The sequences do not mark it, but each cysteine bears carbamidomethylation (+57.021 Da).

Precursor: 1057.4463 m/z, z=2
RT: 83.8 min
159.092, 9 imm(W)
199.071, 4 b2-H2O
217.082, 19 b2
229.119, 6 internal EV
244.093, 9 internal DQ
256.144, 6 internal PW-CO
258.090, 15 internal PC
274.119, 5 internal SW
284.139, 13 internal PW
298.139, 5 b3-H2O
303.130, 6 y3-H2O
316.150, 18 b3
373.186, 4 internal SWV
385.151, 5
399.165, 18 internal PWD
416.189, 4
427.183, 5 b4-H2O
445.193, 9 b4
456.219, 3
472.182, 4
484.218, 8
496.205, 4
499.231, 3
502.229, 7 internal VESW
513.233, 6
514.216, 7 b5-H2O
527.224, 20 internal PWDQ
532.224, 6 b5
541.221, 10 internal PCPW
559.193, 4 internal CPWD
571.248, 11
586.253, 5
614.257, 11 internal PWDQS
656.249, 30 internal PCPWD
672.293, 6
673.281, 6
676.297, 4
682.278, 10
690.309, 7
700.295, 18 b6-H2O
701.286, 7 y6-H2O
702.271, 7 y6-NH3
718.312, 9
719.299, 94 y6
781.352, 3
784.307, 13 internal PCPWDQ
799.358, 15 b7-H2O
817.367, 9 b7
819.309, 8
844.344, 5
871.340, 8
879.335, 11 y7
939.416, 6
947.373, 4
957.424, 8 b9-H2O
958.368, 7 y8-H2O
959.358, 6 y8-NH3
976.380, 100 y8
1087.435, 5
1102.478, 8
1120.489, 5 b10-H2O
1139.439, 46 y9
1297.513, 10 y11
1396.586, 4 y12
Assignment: SEVESWVGTYPCPWDQSS
Reliability: 99%
Alternative assignments: none found
Modifications: only the fixed ones
Molecular formula: C93H128N22O33S
Calculated monoisotopic mass: 2112.8735 Da
Intensity explained: 81%
Bonds covered: 10 of 17
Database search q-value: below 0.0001
Organism: Sordaria macrospora
Neutral mass: 2112.878 Da

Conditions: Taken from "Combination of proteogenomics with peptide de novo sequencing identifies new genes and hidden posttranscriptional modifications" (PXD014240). Source organism: Sordaria macrospora. The sample: strain: R19027 (wild type); genotype: wild type; genome: PRJNA391581; material: mycelium; time: 7 days; medium: BMM liquid medium; method: trypsin digestion, pH 8. Peptides were produced with trypsin as the protease.